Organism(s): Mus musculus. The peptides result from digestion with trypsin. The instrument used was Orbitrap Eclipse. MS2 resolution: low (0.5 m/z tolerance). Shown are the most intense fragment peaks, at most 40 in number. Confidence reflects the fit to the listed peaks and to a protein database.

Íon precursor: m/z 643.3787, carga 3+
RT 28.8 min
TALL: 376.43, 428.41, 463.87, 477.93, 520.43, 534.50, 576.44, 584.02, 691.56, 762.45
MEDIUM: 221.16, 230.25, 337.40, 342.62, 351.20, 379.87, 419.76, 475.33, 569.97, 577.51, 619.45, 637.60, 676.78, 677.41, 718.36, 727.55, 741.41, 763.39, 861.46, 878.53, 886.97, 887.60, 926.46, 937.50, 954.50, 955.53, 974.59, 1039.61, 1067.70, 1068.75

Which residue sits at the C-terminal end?
K (lysine).

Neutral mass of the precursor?
Computed: 1927.114 Da. Method: (m/z − 1.00728) × 3.

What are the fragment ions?
376.43  y(1) +K(tmt)
475.33  y(2) +V
576.44  y(3) +T
691.56  y(4) +D
762.45  y(5) +A
861.46  y(6) +V
974.59  y(7) +L
351.20  b(4)^2
379.87  b(5)^2 +G
428.41  b(6)^2 +P
954.50  b(7) +V
477.93  b(7)^2
1067.70  b(8) +L
534.50  b(8)^2
584.02  b(9)^2 +V
619.45  b(10)^2 +A
676.78  b(11)^2 +D
727.55  b(12)^2 +T
741.41  b(5)-NH3
718.36  b(12)-H2O^2
637.60  parent-H2O^3
577.51  y(3) M+1
763.39  y(5) M+1
955.53  b(7) M+1
1068.75  b(8) M+1

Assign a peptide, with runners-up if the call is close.
(tmt)-GREEGPVLVADTVK(tmt)
Estimated confidence: 99%

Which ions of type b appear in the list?
b4, b5, b6, b7, b8, b9, b10, b11 and b12.

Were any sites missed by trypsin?
1, namely after R2.

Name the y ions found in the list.
y1, y2, y3, y4, y5, y6 and y7.